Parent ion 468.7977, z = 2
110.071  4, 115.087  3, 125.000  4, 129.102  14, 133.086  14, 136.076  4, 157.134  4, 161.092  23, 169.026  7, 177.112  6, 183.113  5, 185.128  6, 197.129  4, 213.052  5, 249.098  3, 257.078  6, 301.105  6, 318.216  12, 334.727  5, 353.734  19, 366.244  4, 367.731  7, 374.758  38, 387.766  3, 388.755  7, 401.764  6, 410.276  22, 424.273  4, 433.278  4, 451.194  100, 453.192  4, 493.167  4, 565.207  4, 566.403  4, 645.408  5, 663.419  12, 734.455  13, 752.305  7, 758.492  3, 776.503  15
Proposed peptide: [Gln->pyro-Glu]-QVKKPVIAA, 0.90
Modifications: cyclisation to pyroglutamate on the N-terminus
Monoisotopic mass: 935.5804 Da
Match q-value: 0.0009
Protein's organism: Homo sapiens
Ions assigned:
161.09,y2
183.11,a2
388.76,b7^2
424.27,b8^2
645.41,b6-18
663.42,b6
758.49,b7-18
776.50,b7

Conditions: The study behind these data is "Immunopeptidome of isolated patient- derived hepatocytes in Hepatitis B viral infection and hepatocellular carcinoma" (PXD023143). Sample organism: Homo sapiens. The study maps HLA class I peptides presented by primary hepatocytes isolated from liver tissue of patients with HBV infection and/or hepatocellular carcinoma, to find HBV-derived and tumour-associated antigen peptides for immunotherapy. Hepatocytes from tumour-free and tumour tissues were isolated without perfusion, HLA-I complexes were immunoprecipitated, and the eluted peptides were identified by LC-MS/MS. Sample details: extract: HLA-I bound peptides (immunoprecipitation). Note that the peptides were measured with no protease digestion. Mass spectrometer: Orbitrap Fusion Lumos. Fragmentation method: HCD.